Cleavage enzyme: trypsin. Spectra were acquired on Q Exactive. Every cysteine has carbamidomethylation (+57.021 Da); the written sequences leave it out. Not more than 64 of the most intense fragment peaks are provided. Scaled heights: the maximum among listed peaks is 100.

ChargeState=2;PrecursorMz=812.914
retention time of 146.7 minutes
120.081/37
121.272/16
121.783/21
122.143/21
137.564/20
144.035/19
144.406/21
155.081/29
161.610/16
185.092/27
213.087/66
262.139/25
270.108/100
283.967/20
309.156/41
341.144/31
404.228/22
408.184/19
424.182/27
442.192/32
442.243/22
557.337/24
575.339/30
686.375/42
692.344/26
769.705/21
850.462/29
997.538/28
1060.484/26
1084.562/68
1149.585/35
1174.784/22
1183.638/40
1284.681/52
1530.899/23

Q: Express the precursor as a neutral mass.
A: The calculation (m/z − 1.00728) × 2 returns 1623.813 Da.

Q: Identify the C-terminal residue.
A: Residue: lysine (K).

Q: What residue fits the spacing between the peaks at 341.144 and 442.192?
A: The spacing of 101.048 matches threonine (T), whose residue mass is 101.048.

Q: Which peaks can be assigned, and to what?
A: y2 +DK (262.139), y5 +SLL (575.339), y7 +FQ (850.462), y8 +F (997.538), y9 +S (1084.562), y10 +V (1183.638), y11 +T (1284.681), b2 +DP (213.087), b3 +G (270.108), b4 +A (341.144), b5 +T (442.192), y5-H2O (557.337), y6-NH3 (686.375), b5-H2O (424.182), a2 (185.092), internal-PG (155.081), F immonium (120.081)

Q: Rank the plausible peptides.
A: {"DPGATVSFFQSLLDK": "99%"}

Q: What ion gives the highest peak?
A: The signal at m/z 270.108 is annotated b3: the first 3 residues (DPG), charge 1+.